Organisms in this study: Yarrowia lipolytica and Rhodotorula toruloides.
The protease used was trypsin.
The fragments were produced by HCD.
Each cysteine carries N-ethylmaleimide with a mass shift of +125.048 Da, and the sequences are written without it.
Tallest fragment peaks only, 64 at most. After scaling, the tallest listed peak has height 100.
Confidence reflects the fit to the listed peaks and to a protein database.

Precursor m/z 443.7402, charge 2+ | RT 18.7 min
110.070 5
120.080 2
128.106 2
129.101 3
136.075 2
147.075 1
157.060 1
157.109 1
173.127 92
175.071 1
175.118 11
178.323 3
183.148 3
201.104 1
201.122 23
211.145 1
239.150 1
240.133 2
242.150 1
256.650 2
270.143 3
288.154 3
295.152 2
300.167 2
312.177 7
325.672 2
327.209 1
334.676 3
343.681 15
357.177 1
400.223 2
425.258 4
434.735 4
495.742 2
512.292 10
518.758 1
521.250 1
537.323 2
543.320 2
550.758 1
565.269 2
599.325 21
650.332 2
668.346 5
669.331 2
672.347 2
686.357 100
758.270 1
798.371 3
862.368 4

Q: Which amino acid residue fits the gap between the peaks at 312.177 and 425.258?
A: A residue mass of 113.084, that of leucine or isoleucine (L/I), matches the observed gap of 113.081.

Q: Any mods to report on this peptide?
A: No reportable modification.

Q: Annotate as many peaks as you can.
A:
175.118	y1 +R
312.177	y2 +H
425.258	y3 +I
512.292	y4 +S
256.650	y4 2+
599.325	y5 +S
300.167	y5 2+
686.357	y6 +S
343.681	y6 2+
400.223	y7 2+ +L
201.122	b2 +SL
288.154	b3 +S
157.109	y1-H2O
295.152	y2-NH3
668.346	y6-H2O
669.331	y6-NH3
334.676	y6-H2O 2+
270.143	b3-H2O
357.177	b4-H2O
173.127	a2
434.735	precursor-H2O 2+
147.075	int. SS-CO
157.060	int. SS-H2O
175.071	int. SS
110.070	immonium H

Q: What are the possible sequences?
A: SLSSSIHR
Confidence in the match: 99%
Alternative assignments: nothing close

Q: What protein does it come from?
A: Conserved oligomeric Golgi complex subunit 1 (RHTO0S_07e08614g, A0A061B652, Rhodotorula toruloides), residues 831 to 838 (other genes whose proteins hold it: 1).